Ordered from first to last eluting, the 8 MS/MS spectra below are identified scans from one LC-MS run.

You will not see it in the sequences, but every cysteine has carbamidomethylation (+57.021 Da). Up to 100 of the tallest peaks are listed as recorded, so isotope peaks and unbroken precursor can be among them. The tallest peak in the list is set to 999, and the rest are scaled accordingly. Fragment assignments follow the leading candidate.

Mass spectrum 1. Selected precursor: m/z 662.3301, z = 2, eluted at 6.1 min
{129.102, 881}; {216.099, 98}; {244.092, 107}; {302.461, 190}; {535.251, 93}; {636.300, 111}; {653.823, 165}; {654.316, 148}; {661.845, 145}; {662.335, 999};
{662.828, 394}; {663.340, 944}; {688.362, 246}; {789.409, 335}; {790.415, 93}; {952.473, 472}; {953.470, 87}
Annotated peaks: y7 at 688.36, y8 at 789.41, y9 at 952.47, b2 at 244.09, b4 at 535.25, b5 at 636.30, y1-H2O at 129.10, a2 at 216.10, precursor-NH3++ at 653.82, precursor++ at 662.34, y8 isotope at 790.42, y9 isotope at 953.47
Match: NEKYTPSGGDKK
ID confidence: 90%
PTMs: none
Calculated monoisotopic mass: 1322.6466 Da
Matched intensity: 67%
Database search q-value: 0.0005

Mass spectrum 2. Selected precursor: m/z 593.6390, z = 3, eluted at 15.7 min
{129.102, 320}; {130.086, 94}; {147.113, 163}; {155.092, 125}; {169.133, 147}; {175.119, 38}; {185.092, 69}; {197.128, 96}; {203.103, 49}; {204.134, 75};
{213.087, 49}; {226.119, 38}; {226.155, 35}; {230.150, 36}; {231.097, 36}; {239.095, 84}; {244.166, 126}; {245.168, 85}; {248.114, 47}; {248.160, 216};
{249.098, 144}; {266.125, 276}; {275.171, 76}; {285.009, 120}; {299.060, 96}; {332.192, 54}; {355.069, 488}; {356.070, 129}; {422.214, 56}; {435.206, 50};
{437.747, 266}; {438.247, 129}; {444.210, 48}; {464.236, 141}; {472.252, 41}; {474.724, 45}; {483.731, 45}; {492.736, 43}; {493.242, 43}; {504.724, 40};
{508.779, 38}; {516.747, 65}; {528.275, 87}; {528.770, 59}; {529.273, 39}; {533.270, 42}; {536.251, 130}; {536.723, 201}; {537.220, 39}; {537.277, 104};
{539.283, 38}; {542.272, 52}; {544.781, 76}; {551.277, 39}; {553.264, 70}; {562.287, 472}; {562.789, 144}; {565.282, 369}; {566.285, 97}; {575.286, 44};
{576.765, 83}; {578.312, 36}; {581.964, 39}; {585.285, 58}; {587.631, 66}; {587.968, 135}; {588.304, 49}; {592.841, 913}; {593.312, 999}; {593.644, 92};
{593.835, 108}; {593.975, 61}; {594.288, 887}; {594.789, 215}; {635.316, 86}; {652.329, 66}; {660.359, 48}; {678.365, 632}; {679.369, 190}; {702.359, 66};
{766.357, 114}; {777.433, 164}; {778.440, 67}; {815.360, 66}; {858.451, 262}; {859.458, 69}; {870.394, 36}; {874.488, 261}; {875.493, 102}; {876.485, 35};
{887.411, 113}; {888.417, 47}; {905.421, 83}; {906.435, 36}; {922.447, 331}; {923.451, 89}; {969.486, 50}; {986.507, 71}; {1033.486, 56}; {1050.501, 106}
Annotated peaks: y1 at 147.11, y2 at 248.16, y4 at 464.24, y5 at 565.28, y6 at 678.37, y7 at 777.43, y8 at 874.49, y8++ at 437.75, b2 at 231.10, b8 at 905.42, b10++ at 551.28, y1-H2O at 129.10, y1-NH3 at 130.09, y2-H2O at 230.15, y6-H2O at 660.36, b2-H2O at 213.09, b5-NH3 at 585.29, b8-H2O at 887.41, b8-H2O++ at 444.21, b9-H2O++ at 492.74, b10-H2O++ at 542.27, a2 at 203.10, precursor-H2O+++ at 587.63, precursor-NH3+++ at 587.97, y8++ isotope at 438.25, b9-H2O++ isotope at 493.24, y5 isotope at 566.29, precursor-NH3+++ isotope at 588.30, y6 isotope at 679.37, y7 isotope at 778.44, y8 isotope at 875.49, b8-H2O isotope at 888.42
Match: ETDKKESSPVLTSETK
ID confidence: 99%
PTMs: none
Calculated monoisotopic mass: 1777.8945 Da
Matched intensity: 31%
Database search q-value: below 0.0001

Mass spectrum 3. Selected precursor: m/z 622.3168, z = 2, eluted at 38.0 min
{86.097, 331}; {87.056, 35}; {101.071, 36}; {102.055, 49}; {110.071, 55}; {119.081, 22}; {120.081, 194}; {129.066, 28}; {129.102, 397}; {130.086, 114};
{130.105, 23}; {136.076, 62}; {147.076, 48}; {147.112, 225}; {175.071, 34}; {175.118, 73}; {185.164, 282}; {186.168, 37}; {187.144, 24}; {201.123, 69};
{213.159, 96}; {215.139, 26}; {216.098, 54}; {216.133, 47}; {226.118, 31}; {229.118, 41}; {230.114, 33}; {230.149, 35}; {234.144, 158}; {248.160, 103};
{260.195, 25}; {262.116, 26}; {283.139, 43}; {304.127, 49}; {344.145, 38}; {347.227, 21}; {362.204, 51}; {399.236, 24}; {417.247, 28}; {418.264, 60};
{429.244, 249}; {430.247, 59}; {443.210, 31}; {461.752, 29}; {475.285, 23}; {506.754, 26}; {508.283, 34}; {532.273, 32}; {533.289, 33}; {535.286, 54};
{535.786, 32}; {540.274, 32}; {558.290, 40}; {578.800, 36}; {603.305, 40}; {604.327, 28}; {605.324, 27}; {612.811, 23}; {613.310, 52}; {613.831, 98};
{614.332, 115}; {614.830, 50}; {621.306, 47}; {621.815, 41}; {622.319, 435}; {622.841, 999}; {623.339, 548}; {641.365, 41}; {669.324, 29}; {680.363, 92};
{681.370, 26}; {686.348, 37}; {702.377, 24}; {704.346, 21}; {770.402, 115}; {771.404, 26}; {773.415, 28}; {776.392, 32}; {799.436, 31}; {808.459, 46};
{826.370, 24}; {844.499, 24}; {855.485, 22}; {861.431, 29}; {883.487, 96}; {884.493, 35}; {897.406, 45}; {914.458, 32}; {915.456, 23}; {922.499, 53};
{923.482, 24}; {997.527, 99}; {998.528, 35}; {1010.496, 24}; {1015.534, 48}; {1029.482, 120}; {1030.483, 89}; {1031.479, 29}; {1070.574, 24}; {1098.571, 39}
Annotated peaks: y1 at 147.11, y2 at 234.14, y3 at 347.23, y4 at 418.26, y5 at 533.29, y6 at 680.36, y7 at 808.46, y8 at 922.50, y8++ at 461.75, y9++ at 535.29, y10++ at 578.80, b2 at 175.07, b7 at 826.37, b8 at 897.41, b9 at 1010.50, y1-H2O at 129.10, y1-NH3 at 130.09, y2-H2O at 216.13, b3-H2O at 304.13, a2 at 147.08, precursor-H2O++ at 613.31, precursor++ at 622.32, immonium L/I at 86.10, immonium N at 87.06, immonium F at 120.08, y1-H2O isotope at 130.11, y9++ isotope at 535.79, y6 isotope at 681.37
Match: SSFNKFDALSK
ID confidence: 99%
PTMs: none
Calculated monoisotopic mass: 1242.6245 Da
Matched intensity: 35%
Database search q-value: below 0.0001

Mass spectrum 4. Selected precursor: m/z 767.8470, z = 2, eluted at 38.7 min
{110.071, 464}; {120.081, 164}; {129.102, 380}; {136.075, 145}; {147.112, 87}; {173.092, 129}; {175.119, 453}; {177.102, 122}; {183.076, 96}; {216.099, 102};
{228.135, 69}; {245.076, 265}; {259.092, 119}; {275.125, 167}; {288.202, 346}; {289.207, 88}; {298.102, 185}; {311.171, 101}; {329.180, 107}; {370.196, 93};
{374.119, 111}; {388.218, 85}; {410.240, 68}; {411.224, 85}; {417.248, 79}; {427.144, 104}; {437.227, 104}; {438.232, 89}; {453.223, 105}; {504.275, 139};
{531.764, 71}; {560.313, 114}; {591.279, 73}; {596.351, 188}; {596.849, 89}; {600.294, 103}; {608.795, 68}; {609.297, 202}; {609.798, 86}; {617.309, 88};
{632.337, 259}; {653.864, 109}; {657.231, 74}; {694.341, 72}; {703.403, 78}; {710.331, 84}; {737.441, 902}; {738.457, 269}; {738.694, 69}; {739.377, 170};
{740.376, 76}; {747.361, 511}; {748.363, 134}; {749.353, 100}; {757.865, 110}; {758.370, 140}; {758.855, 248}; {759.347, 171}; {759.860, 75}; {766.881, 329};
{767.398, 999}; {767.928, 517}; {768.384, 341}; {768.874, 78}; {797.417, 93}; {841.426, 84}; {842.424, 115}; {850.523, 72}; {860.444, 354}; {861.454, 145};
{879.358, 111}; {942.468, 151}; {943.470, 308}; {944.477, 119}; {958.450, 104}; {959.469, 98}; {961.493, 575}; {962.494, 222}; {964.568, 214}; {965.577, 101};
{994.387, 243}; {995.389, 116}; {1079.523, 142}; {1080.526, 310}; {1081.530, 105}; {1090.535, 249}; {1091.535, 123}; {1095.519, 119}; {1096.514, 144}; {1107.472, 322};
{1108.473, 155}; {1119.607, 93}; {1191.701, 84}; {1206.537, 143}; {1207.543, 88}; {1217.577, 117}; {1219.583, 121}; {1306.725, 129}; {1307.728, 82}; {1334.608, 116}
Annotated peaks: y1 at 175.12, y2 at 288.20, y3 at 417.25, y4 at 504.28, y5 at 632.34, y6 at 747.36, y7 at 860.44, y8 at 961.49, y9 at 1090.54, y10 at 1219.58, y11 at 1334.61, b2-H2O at 183.08, b3-H2O at 298.10, b4-H2O at 427.14, b6-H2O at 657.23, a2 at 173.09, int DEE at 374.12, y2 isotope at 289.21, y6 isotope at 748.36, y7 isotope at 861.45, y8 isotope at 962.49, y9 isotope at 1091.54
Match: EADEETLDQSEIR
ID confidence: 99%
PTMs: none
Calculated monoisotopic mass: 1533.6795 Da
Matched intensity: 26%
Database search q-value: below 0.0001
Probable second peptide in the scan: GAVDGGLNIPHSLKR/2 at m/z 767.43, with b3 at 228.14, y6 at 737.44, b9 at 797.42, y7 at 850.52, y8 at 964.57, y11 at 1191.70, y12 at 1306.73

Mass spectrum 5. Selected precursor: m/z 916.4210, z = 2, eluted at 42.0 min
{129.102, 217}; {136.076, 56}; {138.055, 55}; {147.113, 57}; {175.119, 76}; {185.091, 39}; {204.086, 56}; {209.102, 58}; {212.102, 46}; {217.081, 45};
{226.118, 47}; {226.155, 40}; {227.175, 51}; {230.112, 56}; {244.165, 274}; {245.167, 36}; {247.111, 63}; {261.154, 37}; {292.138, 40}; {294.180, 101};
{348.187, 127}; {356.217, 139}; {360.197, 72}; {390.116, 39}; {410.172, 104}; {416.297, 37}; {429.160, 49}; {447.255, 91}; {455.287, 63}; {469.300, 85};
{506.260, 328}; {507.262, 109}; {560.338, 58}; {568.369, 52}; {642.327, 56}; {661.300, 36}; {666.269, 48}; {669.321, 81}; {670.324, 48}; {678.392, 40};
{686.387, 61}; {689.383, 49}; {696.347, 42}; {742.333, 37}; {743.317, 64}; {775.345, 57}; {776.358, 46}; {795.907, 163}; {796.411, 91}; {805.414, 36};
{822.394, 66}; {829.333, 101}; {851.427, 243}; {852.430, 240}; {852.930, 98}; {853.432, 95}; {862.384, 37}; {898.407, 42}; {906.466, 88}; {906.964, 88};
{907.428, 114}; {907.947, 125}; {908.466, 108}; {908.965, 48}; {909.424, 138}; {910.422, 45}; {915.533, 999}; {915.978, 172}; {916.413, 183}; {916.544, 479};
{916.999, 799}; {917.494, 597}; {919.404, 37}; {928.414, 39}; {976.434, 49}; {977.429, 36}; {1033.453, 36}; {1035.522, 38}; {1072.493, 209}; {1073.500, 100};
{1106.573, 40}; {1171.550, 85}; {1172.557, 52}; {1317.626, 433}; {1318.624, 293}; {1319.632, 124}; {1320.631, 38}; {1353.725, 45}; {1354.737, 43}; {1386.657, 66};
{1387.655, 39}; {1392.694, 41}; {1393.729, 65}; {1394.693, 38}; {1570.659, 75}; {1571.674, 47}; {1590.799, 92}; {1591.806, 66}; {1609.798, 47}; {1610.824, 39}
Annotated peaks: y1 at 147.11, y2 at 244.17, y8 at 822.39, y9 at 909.42, y10 at 1072.49, y11 at 1171.55, y13 at 1386.66, b2 at 230.11, y1-H2O at 129.10, y2-H2O at 226.16, b2-H2O at 212.10, b4-NH3 at 429.16, b7-H2O at 742.33, b7-NH3 at 743.32, b15-H2O at 1570.66, precursor-H2O++ at 907.43, precursor++ at 916.41, immonium Y at 136.08, y2 isotope at 245.17, y9 isotope at 910.42, y10 isotope at 1073.50, y11 isotope at 1172.56, y13 isotope at 1387.66, b15-H2O isotope at 1571.67
Match: QTSESQVYSGTFTGDPK
ID confidence: 99%
PTMs: none
Calculated monoisotopic mass: 1830.8272 Da
Matched intensity: 20%
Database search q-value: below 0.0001

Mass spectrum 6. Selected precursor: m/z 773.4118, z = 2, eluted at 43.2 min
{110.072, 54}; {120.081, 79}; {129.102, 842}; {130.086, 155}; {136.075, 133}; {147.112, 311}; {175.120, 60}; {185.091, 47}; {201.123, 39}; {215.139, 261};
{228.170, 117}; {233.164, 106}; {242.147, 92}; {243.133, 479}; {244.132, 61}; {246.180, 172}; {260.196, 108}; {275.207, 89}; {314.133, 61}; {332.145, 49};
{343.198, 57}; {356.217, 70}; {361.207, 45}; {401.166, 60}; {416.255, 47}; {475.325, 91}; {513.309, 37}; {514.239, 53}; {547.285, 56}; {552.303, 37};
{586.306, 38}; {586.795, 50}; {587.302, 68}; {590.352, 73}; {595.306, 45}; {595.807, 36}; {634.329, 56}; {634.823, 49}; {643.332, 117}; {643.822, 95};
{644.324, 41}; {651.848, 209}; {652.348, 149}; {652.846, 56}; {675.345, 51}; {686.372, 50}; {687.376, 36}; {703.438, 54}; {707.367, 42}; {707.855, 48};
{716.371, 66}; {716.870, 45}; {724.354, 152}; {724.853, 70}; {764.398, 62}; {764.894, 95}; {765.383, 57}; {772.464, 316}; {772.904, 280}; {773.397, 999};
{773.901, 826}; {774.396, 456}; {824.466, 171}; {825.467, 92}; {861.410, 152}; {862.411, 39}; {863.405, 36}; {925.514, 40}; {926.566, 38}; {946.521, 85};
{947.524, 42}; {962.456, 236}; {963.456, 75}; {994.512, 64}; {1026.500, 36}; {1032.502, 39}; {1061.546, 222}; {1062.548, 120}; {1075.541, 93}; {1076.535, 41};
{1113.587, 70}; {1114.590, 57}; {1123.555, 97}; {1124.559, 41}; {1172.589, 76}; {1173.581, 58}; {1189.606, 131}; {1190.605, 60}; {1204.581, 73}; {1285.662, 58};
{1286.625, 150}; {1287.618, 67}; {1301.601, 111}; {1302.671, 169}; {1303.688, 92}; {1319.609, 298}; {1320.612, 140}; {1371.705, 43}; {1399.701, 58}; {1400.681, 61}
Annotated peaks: y1 at 147.11, y2 at 275.21, y4 at 475.33, y5 at 590.35, y6 at 703.44, y8 at 946.52, y9 at 1061.55, y10 at 1189.61, y10++ at 595.31, y11 at 1302.67, y11++ at 651.85, y12++ at 716.37, b2 at 243.13, b3 at 356.22, y1-H2O at 129.10, y1-NH3 at 130.09, y10-NH3 at 1172.59, y10-H2O++ at 586.31, y10-NH3++ at 586.80, y11-NH3 at 1285.66, y11-NH3++ at 643.33, y12-H2O++ at 707.37, y12-NH3++ at 707.86, a2 at 215.14, precursor-NH3++ at 764.40, y10-NH3++ isotope at 587.30, y10++ isotope at 595.81, y11++ isotope at 652.35, y11++ 2nd isotope at 652.85, y12++ isotope at 716.87, precursor-NH3++ isotope at 764.89, y8 isotope at 947.52, y9 isotope at 1062.55, y10 isotope at 1190.61
Match: IELQDNEIDSIKK with an M+1 precursor
ID confidence: 90%
Competing matches: FLPRPGPNDEYIK [5%]
The fragments do not clearly separate these candidates.
PTMs: none
Calculated monoisotopic mass: 1543.8094 Da
Matched intensity: 37%
Probable second peptide in the scan: VKDELTGEQWDVK/2 at m/z 773.89, with b2 at 228.17, y2 at 246.18, b3 at 343.20, y3 at 361.21, y4 at 547.29, y5 at 675.35, b6 at 686.37, y7 at 861.41, y8 at 962.46, y9 at 1075.54, y10 at 1204.58, b11 at 1301.60, y11 at 1319.61

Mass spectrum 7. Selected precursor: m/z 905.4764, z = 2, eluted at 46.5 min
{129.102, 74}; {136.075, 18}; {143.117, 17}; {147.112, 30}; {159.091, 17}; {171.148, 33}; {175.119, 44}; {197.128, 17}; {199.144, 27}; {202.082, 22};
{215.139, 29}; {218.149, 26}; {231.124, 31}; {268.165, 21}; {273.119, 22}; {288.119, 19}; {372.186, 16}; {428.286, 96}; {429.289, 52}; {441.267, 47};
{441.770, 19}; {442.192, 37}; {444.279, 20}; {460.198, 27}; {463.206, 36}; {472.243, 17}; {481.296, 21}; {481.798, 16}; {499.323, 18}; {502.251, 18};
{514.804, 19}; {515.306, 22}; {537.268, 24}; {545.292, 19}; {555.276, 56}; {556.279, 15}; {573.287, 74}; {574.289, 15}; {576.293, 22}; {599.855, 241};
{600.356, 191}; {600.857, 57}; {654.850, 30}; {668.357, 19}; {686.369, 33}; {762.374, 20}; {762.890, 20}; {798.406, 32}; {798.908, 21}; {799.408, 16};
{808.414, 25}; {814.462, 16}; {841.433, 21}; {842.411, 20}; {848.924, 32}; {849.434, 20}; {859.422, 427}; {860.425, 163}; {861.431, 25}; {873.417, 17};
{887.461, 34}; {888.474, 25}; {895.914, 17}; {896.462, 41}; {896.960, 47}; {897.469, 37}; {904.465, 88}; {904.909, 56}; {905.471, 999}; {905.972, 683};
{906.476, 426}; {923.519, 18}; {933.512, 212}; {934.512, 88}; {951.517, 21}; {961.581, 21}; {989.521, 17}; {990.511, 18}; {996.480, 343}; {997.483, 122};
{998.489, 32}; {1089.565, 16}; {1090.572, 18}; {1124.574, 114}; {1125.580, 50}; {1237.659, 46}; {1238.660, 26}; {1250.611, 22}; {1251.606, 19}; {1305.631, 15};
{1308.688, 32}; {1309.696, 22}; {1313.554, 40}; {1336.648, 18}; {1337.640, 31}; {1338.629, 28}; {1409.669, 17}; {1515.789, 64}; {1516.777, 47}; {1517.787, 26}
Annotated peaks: y1 at 175.12, y3 at 463.21, y4 at 576.29, y5 at 762.37, y6 at 859.42, y7 at 996.48, y8 at 1124.57, y9 at 1237.66, y10 at 1308.69, y10++ at 654.85, y12++ at 762.89, y13++ at 798.41, y14++ at 848.92, b2 at 215.14, b5 at 502.25, b6 at 573.29, b7 at 686.37, b8 at 814.46, b9 at 951.52, b2-H2O at 197.13, b3-H2O at 268.17, b6-H2O at 555.28, b7-H2O at 668.36, b9-H2O at 933.51, a6 at 545.29, precursor-H2O++ at 896.46, precursor++ at 905.47, int ASE at 288.12, int WIC at 460.20, immonium W at 159.09, b6-H2O isotope at 556.28, b6 isotope at 574.29, y13++ isotope at 798.91, y13++ 2nd isotope at 799.41, y6 isotope at 860.43, y6 2nd isotope at 861.43, precursor-H2O++ isotope at 896.96, precursor-H2O++ 2nd isotope at 897.47, precursor++ isotope at 905.97, precursor++ 2nd isotope at 906.48, b9-H2O isotope at 934.51, y7 isotope at 997.48, y7 2nd isotope at 998.49, y8 isotope at 1125.58, y9 isotope at 1238.66, y10 isotope at 1309.70
Match: ITASEALKHPWICQR
ID confidence: 99%
PTMs: only the fixed ones
Calculated monoisotopic mass: 1808.9356 Da
Matched intensity: 70%
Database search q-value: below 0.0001

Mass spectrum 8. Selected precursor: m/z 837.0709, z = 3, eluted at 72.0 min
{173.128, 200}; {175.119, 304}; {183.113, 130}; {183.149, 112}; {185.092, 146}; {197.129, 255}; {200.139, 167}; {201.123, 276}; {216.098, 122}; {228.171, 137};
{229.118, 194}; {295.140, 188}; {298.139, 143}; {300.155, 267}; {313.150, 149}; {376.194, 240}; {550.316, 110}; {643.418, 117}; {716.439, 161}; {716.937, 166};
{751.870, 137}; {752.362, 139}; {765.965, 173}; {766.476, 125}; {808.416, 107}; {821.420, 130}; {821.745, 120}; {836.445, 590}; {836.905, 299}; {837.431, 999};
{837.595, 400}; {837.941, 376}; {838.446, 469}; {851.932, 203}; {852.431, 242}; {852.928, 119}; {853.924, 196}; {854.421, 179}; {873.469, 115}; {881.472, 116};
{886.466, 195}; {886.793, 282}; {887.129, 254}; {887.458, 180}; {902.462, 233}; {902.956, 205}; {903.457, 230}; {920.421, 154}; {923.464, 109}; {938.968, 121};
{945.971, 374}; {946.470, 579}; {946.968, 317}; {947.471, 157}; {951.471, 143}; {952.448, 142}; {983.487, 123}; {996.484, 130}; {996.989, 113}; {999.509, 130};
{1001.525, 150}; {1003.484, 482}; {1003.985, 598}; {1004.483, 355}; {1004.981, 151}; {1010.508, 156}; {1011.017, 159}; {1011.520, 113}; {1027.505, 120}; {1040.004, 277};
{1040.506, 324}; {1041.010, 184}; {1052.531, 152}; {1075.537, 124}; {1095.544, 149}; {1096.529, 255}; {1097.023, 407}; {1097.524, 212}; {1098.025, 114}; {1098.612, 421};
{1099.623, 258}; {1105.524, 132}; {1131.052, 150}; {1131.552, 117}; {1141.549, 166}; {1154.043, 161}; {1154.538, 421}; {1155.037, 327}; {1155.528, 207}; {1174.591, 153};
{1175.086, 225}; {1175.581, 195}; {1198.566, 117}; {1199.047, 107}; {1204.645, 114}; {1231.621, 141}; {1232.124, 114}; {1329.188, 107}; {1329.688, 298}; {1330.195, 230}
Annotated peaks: y1 at 175.12, y7 at 920.42, y14++ at 853.92, y16++ at 938.97, y17++ at 996.48, y18++ at 1040.00, y19++ at 1105.52, y21++ at 1198.57, b2 at 229.12, b3 at 300.16, y19-H2O++ at 1096.53, y19-NH3++ at 1097.02, a2 at 201.12, y14++ isotope at 854.42, y17++ isotope at 996.99, y18++ isotope at 1040.51, y18++ 2nd isotope at 1041.01, y19-NH3++ isotope at 1097.52, y19-NH3++ 2nd isotope at 1098.03
Match: IDAMSDAVSESIKEIHESTQYR
ID confidence: 99%
PTMs: none
Calculated monoisotopic mass: 2508.1802 Da
Matched intensity: 18%
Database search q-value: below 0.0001
Organism: Nasonia vitripennis

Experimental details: Sample: Nasonia vitripennis. Digestion was done with trypsin. Data were collected on Q Exactive HF.